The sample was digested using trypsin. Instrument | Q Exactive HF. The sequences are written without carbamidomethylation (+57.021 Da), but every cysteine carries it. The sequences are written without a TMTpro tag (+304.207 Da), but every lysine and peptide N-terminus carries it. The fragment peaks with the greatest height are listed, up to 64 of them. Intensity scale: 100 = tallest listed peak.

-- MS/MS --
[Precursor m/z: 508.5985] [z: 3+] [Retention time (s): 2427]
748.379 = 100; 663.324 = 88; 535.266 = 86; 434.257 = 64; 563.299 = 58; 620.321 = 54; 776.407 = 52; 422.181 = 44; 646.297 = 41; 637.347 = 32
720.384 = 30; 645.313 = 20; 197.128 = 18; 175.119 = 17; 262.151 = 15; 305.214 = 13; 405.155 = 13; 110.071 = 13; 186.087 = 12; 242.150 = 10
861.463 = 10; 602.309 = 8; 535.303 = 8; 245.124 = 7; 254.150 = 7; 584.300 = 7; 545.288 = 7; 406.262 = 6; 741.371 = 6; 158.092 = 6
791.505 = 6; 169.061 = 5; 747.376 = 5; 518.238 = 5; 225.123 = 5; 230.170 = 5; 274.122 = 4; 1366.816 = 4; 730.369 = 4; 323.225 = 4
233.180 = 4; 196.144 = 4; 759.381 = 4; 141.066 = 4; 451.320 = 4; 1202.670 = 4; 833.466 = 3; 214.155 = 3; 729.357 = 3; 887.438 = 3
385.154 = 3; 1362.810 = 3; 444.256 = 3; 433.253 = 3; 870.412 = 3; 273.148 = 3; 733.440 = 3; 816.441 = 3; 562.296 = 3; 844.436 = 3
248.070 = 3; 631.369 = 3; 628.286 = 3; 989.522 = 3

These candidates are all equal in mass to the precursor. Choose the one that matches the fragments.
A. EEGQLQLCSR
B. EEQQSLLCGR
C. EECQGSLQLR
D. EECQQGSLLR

A, which is EEGQLQLCSR. Compare the matched b and y ions: 12 for A, 3 for B, 3 for C and 3 for D.

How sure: very strong
Interpreted peaks: y1 +R (175.119); y2 +S (262.151); y3 +C (422.181); y4 +L (535.266); y5 +Q (663.324); y6 +L (776.407); b1 +E (434.257); b2 +E (563.299); b3 +G (620.321); b4 +Q (748.379); b5 +L (861.463); b6 +Q (989.522); y1-NH3 (158.092); y2-NH3 (245.124); y3-NH3 (405.155); y4-NH3 (518.238); y5-H2O (645.313); y5-NH3 (646.297); y6-NH3 (759.381); y7-NH3 (887.438); b2-H2O (545.288); b3-H2O (602.309); b4-H2O (730.369); b5-NH3 (844.436); a1 (406.262); a2 (535.303); a4 (720.384); a5 (833.466); GQ internal (186.087); QL-CO internal (214.155); QL internal (242.150); CS internal (248.070); LC internal (274.122); intact tag (305.214)